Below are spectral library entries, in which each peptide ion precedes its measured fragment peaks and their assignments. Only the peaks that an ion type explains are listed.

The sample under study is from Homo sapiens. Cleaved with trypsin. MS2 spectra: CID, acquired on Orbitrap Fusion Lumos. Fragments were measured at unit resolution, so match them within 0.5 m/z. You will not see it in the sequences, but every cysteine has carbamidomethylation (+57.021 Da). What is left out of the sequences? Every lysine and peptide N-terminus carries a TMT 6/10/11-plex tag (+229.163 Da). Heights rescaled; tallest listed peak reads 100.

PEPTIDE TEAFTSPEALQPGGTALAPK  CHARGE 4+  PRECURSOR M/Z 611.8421
237.25,15 y2²⁺ | 272.80,4 y3²⁺ | 376.24,6 y1 | 472.29,4 y8²⁺ | 473.32,100 y2 | 474.34,32 y2+i | 521.02,44 y9²⁺ | 544.37,14 y3 |
545.37,6 y3+i | 546.90,9 b8²⁺ | 582.24,21 b9²⁺ | 585.02,19 y10²⁺ | 638.76,28 b10²⁺ | 657.45,8 y4 | 678.31,5 b4 | 779.42,4 b5 |
790.18,12 y14²⁺ | 866.39,21 b6 | 867.43,12 b6+i | 886.50,3 y7 | 1404.65,3 b11
Reliability: secure

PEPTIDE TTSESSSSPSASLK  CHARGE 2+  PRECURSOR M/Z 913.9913
376.27,33 y1 | 489.16,31 y2 | 501.38,12 b3-H2O | 519.32,14 b3 | 576.33,30 y3 | 620.26,12 a4 | 647.37,21 y4 | 648.29,55 b4 |
735.40,17 b5 | 822.42,46 b6 | 831.42,100 y6 | 904.94,46 precursor-H2O²⁺ | 996.42,71 b8 | 1005.47,23 y8 | 1092.62,26 y9 | 1179.59,70 y10 |
1180.55,25 b10 | 1251.54,25 b11 | 1308.53,11 y11 | 1338.58,23 b12 | 1433.58,14 b13-H2O | 1451.57,25 b13 | 1496.70,32 y13
Reliability: secure